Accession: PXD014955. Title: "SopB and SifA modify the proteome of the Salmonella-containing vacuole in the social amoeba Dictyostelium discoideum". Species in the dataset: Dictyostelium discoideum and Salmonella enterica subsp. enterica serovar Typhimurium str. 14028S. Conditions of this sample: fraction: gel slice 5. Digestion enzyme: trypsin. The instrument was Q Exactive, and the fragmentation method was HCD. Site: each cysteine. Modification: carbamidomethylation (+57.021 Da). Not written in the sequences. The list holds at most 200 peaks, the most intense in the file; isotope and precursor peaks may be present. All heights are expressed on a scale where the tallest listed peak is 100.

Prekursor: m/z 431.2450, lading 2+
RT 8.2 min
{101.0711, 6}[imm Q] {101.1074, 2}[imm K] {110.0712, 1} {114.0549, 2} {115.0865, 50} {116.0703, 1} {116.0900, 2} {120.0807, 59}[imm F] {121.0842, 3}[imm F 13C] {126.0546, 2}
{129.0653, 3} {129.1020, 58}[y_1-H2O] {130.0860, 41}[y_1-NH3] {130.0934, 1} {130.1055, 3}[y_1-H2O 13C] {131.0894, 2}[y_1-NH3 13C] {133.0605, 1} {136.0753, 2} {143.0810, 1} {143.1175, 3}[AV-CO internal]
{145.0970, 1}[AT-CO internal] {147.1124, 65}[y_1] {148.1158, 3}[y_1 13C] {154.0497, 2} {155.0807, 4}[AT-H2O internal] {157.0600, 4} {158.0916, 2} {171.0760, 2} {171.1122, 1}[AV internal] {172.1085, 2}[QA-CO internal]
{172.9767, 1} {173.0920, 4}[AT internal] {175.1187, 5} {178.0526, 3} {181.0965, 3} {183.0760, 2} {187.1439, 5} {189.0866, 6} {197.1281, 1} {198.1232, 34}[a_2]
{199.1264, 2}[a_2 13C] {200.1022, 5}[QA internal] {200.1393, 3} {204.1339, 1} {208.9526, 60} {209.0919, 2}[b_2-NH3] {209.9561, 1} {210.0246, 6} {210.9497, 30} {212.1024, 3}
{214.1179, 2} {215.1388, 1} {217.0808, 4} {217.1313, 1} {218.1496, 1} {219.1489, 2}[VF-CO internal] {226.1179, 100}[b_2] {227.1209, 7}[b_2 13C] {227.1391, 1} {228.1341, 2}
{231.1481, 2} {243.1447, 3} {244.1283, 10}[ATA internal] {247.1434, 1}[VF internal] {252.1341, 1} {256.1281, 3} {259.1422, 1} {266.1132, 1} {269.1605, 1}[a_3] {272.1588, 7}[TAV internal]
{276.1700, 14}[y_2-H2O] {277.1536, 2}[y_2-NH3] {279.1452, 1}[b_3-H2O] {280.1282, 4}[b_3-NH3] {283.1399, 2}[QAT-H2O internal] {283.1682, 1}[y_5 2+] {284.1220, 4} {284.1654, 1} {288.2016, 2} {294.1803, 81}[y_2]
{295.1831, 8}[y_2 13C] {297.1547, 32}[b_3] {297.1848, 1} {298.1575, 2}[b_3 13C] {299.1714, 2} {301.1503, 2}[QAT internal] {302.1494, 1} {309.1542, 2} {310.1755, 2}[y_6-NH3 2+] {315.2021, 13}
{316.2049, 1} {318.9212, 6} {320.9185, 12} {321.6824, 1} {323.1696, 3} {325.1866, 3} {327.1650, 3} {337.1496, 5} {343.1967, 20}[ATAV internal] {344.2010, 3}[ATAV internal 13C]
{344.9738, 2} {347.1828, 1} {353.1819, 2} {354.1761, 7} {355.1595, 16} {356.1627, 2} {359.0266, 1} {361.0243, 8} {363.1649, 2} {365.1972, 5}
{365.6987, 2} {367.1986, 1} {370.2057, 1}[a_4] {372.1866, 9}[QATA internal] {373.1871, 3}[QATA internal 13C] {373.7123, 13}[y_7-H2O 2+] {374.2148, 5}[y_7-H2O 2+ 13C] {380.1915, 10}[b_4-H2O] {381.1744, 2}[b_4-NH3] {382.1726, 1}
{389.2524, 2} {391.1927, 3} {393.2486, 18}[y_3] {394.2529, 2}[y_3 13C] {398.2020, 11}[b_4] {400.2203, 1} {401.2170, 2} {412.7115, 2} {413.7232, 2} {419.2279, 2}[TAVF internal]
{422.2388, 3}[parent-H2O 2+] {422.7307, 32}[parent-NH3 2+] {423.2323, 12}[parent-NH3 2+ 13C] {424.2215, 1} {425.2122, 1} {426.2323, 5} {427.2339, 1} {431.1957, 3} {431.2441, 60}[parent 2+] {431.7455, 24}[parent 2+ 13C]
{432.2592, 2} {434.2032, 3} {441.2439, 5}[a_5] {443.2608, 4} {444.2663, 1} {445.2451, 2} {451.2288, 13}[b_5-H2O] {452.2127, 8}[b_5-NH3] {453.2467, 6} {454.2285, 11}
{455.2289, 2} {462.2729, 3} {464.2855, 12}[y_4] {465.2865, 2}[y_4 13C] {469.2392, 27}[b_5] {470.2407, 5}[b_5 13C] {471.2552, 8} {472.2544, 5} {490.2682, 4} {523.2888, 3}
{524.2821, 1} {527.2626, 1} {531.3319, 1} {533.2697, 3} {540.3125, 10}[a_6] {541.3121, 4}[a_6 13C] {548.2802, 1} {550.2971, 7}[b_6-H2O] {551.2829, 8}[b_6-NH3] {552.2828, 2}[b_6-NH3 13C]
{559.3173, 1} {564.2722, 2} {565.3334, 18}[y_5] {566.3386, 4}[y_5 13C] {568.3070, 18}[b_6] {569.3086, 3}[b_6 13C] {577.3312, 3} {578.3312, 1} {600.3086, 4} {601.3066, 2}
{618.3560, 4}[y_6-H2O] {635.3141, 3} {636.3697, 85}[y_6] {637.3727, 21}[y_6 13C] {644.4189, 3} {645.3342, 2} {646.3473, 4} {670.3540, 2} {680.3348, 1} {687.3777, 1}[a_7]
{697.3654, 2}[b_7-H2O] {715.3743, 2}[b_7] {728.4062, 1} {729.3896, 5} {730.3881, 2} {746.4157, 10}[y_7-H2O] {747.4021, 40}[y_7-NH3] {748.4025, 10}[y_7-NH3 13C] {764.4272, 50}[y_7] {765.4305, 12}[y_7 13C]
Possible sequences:
1. PQATAVFK | 0.99
Calculated monoisotopic mass: 860.4756 Da; Mass error: -0.2 ppm; Matched intensity: 72%; Cleavages seen: 7 of 7; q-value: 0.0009; Species: Dictyostelium discoideum